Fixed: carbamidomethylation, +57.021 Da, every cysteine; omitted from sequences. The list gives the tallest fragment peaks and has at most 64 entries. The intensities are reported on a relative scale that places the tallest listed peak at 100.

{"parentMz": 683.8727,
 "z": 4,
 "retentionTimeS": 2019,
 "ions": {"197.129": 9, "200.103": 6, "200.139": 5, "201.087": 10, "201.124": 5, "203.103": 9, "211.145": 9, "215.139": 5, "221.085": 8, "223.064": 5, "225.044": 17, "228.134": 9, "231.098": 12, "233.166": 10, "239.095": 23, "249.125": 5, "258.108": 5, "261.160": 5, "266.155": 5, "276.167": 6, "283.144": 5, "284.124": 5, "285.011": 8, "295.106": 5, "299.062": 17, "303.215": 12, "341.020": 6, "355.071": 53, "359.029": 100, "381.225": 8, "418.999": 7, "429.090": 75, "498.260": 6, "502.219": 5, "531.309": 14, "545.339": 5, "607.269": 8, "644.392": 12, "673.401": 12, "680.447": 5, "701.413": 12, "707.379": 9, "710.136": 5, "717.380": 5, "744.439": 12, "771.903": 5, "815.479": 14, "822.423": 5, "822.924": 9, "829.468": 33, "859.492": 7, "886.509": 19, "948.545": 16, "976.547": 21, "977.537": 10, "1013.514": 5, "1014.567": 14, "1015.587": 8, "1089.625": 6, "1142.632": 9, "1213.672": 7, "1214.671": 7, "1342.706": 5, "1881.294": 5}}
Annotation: 303.215 y2, 545.339 y4, 673.401 y5, 744.439 y6, 815.479 y7, 886.509 y8, 1014.567 y9, 1142.632 y10, 1213.672 y11, 1342.706 y12, 707.379 y13(2+), 771.903 y14(2+), 822.423 y15(2+), 531.309 b4, 266.155 b4(2+), 644.392 b5, 701.413 b6, 829.468 b7, 976.547 b8, 1089.625 b9, 948.545 a8, 822.924 y15(2+) isotope, 1214.671 y11 isotope
Proposed sequence: FRVQIGQFLTEAEAQQAAAQLERK (99%)
Error: +7.7 ppm
Protein match: Probable endolytic peptidoglycan transglycosylase RlpA (rlpA, A0A0K2GDM7)
Position in protein: 188-211
Protein's organism: Nitrospira moscoviensis
Neutral mass: 2731.462 Da
Order not fixed by the main ion series: F1-Q4, L21-E22, R23-K24

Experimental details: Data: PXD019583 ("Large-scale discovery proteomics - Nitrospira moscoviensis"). Derived from Nitrospira moscoviensis. enzyme=trypsin. Recorded on Q Exactive.